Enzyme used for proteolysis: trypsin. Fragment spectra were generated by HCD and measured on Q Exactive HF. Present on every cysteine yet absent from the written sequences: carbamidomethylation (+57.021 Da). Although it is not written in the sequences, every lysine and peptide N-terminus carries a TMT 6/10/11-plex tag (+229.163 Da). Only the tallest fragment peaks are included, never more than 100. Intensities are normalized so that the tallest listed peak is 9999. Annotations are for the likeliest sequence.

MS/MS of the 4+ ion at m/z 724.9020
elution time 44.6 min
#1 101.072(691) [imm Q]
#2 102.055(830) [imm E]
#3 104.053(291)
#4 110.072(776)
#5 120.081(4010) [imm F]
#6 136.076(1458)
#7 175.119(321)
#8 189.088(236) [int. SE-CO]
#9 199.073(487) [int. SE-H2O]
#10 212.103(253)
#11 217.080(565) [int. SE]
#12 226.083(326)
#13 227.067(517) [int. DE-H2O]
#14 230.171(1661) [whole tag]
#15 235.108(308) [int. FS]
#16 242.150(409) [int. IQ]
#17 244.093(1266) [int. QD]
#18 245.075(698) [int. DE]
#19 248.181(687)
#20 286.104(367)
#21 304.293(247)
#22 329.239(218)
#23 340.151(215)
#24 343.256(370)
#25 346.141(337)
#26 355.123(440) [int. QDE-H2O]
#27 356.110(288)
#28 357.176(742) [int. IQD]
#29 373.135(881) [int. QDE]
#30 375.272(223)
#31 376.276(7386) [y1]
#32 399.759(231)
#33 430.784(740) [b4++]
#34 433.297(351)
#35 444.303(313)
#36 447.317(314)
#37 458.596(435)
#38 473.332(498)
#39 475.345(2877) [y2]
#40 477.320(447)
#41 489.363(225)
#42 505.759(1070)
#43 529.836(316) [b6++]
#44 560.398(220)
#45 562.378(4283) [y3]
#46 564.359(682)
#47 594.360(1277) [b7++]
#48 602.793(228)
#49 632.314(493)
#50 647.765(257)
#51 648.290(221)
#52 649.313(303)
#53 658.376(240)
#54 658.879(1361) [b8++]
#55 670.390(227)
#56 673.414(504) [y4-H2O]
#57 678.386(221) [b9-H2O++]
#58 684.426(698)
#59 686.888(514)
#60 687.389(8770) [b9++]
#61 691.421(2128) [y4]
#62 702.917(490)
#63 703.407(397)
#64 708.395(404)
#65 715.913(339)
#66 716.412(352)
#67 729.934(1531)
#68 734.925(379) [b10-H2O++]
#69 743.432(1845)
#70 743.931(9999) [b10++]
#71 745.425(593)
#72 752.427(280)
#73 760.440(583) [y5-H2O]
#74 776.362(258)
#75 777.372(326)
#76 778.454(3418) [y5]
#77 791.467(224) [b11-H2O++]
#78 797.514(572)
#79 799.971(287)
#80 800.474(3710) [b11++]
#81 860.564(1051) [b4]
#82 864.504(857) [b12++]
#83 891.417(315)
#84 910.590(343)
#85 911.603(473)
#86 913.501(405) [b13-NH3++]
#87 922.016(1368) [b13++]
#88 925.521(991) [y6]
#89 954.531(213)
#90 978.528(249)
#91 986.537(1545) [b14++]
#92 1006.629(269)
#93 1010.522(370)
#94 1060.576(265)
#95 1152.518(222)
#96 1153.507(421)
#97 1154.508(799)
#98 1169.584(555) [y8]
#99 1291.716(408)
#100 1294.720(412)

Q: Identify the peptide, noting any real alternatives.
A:
1) KSSVPTEEGLIQDEFSESVK (prob. 99%)